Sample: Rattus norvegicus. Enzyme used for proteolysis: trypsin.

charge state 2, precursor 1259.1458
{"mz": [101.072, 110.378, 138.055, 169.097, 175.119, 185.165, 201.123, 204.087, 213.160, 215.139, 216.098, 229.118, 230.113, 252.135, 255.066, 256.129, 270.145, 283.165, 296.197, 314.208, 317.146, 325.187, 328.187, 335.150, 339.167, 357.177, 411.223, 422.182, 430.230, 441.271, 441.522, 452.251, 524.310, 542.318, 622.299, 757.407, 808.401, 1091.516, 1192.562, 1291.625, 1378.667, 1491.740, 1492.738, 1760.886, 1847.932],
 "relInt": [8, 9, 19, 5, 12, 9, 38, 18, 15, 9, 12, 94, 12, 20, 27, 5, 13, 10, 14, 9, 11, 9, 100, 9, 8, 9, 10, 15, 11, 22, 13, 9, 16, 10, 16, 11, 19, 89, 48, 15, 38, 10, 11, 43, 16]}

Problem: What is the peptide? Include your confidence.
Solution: DIVLTQSPATLSVTPGESVSLSC[Carbamidomethyl]R
Probability correct: 99%

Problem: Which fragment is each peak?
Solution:
175.119 y1
335.150 y2
422.182 y3
622.299 y5
808.401 y7
1091.516 y10
1192.562 y11
1291.625 y12
1378.667 y13
1491.740 y14
1760.886 y17
1847.932 y18
229.118 b2
328.187 b3
441.271 b4
542.318 b5
757.407 b7
524.310 b5-H2O
201.123 a2
169.097 PA internal
185.165 IV-CO internal
213.160 IV internal
215.139 LT internal
216.098 QS internal
230.113 TQ internal
252.135 PAT-H2O internal
256.129 SPA internal
270.145 PAT internal
296.197 VLT-H2O internal
314.208 VLT internal
317.146 TQS internal
357.177 SPAT internal
430.230 LTQS internal
101.072 immonium Q
1492.738 y14 iso1

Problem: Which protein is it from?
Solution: Ig-like domain-containing protein (ENSRNOG00000067079, A0A8I6AB22), residues 1 to 24.